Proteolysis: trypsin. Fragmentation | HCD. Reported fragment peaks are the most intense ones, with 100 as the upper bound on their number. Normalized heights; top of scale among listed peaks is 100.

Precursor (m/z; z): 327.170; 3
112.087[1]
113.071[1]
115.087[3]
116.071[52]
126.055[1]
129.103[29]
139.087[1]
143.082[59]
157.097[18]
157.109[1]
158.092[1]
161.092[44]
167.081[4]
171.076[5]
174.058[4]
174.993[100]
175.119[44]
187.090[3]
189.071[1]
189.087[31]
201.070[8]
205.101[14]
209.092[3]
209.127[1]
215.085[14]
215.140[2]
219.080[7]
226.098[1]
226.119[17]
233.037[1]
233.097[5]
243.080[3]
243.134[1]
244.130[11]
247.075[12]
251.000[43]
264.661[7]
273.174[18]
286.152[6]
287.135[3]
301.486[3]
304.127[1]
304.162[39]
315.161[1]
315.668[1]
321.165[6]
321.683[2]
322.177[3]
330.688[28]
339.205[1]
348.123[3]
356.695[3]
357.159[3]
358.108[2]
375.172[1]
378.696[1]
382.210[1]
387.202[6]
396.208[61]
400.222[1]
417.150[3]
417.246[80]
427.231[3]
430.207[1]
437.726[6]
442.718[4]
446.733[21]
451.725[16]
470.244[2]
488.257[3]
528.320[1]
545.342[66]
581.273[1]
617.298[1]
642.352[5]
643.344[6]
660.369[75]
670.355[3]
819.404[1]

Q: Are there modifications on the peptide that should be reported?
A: No.

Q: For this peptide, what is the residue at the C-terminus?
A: R (arginine).

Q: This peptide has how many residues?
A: Number of residues: 8.

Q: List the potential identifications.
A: {"STMDKLER": "90%"}

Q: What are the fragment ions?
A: Imm-R-17 112.087 | y1-18 157.109 | y1-17 158.092 | a2 161.092 | b2-18 171.076 | y1 175.119 | b2 189.087 | int. TM-28 205.101 | y3(2+) 209.127 | int. TM-18 215.085 | int. LE-28 215.140 | int. MD-28 219.080 | int. TM 233.097 | int. LE 243.134 | int. DK 244.130 | int. MD 247.075 | y4-17(2+) 264.661 | y4(2+) 273.174 | y2-18 286.152 | y2-17 287.135 | y2 304.162 | parent-18(3+) 321.165 | y5-18(2+) 321.683 | y5-17(2+) 322.177 | y5(2+) 330.688 | int. TMD 348.123 | int. MDK 375.172 | y6-18(2+) 387.202 | y6(2+) 396.208 | y3-17 400.222 | y3 417.246 | y7-18(2+) 437.726 | y7(2+) 446.733 | int. MDKL 488.257 | y4-17 528.320 | y4 545.342 | y5-18 642.352 | y5-17 643.344 | y5 660.369

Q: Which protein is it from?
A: Phosphatidate phosphatase LPIN3 (LPIN3, Q9BQK8), residues 510 to 517.

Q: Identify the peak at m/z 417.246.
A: m/z 417.246 is y3: the last 3 residues (LER), charge 1+.